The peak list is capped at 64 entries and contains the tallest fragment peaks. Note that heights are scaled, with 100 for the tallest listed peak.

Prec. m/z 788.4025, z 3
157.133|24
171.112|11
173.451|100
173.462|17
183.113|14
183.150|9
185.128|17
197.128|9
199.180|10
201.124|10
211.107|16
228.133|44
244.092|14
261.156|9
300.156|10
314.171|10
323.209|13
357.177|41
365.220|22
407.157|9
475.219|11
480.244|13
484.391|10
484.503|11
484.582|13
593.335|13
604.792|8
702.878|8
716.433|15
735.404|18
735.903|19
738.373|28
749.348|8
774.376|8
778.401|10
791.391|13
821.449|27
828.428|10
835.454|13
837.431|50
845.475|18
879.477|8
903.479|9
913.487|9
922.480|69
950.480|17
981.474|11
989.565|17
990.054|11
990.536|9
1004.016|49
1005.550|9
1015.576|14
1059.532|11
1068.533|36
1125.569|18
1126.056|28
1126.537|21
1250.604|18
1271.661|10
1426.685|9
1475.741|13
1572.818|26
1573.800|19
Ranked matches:
1. LNEYGLTPPKNWDELLDFAK 99%
Molecular formula: C110H163N25O33
Monoisotopic mass: 2362.1845 Da
Share of listed intensity explained: 53%
Bond coverage: 13 of 19
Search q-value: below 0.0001
From protein: ABC transporter, solute-binding protein (CLOSTASPAR_01591, C0CX70)
Protein positions: 129-148
Precursor neutral mass: 2362.186 Da
Marked peaks:
365.220 → y3
183.113 → y3++
480.244 → y4
593.335 → y5
835.454 → y7
950.480 → y8
1250.604 → y10
1475.741 → y12
738.373 → y12++
1572.818 → y13
837.431 → y14++
922.480 → y16++
1004.016 → y17++
1068.533 → y18++
1125.569 → y19++
228.133 → b2
357.177 → b3
791.391 → b7
201.124 → y2-NH3
778.401 → y13-NH3++
828.428 → y14-H2O++
913.487 → y16-H2O++
1059.532 → y18-H2O++
211.107 → b2-NH3
774.376 → b7-NH3
171.112 → int GL
244.092 → int NE
323.209 → int PPK
407.157 → int NEY

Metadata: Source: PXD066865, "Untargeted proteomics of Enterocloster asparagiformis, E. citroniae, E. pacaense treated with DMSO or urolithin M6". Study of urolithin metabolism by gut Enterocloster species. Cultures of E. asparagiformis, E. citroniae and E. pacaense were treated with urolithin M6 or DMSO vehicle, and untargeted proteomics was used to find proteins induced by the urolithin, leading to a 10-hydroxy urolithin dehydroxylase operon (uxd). Sample conditions: material: cell lysate; treatment: vehicle (DMSO); time: 4 h. Proteins were proteolysed with trypsin. Mass spectrometer used: Orbitrap Fusion.